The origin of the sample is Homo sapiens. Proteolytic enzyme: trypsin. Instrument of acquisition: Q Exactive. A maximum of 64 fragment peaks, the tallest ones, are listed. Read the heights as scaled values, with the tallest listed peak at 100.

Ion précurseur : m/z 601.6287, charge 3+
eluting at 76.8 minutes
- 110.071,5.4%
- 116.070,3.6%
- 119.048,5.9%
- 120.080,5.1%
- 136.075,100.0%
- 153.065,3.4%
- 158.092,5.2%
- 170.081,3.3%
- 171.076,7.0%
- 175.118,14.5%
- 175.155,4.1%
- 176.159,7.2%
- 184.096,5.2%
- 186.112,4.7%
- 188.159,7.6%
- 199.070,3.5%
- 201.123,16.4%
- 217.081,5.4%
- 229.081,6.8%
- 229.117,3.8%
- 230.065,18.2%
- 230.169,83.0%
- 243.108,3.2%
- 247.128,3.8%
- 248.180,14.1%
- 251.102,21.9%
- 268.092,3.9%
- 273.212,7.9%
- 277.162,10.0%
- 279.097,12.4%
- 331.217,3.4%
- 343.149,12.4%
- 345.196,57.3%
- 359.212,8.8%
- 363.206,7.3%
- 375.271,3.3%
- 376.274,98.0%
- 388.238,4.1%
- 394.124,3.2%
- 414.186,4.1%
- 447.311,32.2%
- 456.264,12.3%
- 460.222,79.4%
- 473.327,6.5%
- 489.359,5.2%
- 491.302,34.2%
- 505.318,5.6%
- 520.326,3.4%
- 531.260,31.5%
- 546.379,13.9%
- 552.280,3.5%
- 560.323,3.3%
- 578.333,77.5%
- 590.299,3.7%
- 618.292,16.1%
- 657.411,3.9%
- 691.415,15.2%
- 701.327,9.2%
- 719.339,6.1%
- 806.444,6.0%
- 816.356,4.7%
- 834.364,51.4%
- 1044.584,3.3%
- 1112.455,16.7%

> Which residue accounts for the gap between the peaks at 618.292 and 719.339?
The residue mass of threonine (T) is 101.048, which matches the gap of 101.047.

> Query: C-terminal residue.
Lysine (K)

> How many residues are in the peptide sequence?
A total of 12 residues.

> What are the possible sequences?
[TMT6plex]-N[Deamidated]N[Deamidated]ASTDYDLSDK[TMT6plex]
Probability: 99%

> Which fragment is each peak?
| m/z | ion |
|---|---|
| 136.075 | imm Y |
| 199.070 | internal TD-18 |
| 201.123 | internal LS |
| 217.081 | internal TD |
| 229.117 | internal DL |
| 230.169 | cleaved tag |
| 251.102 | internal DY-28 |
| 279.097 | internal DY |
| 345.196 | b_1 |
| 376.274 | y_1 |
| 394.124 | internal DYD |
| 460.222 | b_2 |
| 491.302 | y_2 |
| 531.260 | b_3 |
| 560.323 | y_3-18 |
| 578.333 | y_3 |
| 590.299 | a_4 |
| 618.292 | b_4 |
| 691.415 | y_4 |
| 701.327 | b_5-18 |
| 719.339 | b_5 |
| 806.444 | y_5 |
| 816.356 | b_6-18 |
| 834.364 | b_6 |
| 1112.455 | b_8 |

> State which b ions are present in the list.
b1, b2, b3, b4, b5, b6 and b8.